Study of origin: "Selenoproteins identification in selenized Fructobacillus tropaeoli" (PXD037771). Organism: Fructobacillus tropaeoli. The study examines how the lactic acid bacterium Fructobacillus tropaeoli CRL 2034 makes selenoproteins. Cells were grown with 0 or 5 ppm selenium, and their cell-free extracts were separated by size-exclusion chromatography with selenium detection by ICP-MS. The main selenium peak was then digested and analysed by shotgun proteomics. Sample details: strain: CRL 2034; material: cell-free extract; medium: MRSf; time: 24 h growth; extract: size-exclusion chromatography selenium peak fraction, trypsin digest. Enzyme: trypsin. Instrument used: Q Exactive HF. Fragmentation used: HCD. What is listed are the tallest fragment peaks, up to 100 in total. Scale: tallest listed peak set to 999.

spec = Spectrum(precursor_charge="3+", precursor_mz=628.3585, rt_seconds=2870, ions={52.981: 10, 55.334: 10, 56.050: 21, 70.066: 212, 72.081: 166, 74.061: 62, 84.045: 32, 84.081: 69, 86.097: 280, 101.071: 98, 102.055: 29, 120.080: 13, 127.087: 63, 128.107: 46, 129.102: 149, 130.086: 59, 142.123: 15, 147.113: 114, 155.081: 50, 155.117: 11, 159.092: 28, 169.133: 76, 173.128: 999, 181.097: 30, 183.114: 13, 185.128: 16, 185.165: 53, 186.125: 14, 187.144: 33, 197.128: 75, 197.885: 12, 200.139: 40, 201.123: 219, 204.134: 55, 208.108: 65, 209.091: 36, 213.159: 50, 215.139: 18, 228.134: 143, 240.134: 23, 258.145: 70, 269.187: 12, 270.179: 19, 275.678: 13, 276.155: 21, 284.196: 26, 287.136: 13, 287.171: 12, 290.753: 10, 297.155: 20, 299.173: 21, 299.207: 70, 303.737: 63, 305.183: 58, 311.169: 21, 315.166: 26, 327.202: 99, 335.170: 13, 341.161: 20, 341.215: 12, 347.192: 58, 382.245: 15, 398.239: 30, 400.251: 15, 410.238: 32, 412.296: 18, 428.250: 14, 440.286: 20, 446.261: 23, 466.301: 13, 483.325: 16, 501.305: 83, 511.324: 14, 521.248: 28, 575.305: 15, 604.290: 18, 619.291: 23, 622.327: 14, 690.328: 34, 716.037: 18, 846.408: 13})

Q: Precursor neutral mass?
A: 1882.054 Da = 3 × (m/z − 1.00728).

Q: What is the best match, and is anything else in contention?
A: TVGGIVLAANTQEKPVTGK [0.99]

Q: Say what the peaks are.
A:
70.066 → Imm-P
72.081 → Imm-V
74.061 → y1++
84.045 → Imm-E-H2O
84.081 → Imm-K-NH3
86.097 → Imm-L/I
101.071 → Imm-Q
102.055 → Imm-E
129.102 → y1-H2O+
130.086 → y1-NH3+
147.113 → y1+
169.133 → internal PV-CO
173.128 → a2+
183.114 → b2-H2O+
185.128 → internal LA
185.165 → internal IV-CO
186.125 → y2-H2O+
197.128 → internal PV
201.123 → b2+
204.134 → y2+
213.159 → internal IV
228.134 → internal GGI
240.134 → b3-H2O+
258.145 → b3+
270.179 → internal GIV
284.196 → internal VLA
287.136 → internal ANT
287.171 → y3-H2O+
297.155 → b4-H2O+
305.183 → y3+
315.166 → b4+
327.202 → internal VGGI
410.238 → b5-H2O+
428.250 → b5+
501.305 → y5+
622.327 → y12++

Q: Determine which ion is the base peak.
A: The peak at m/z 173.128 is a2+: the first 2 residues (TV), charge 1+, minus CO.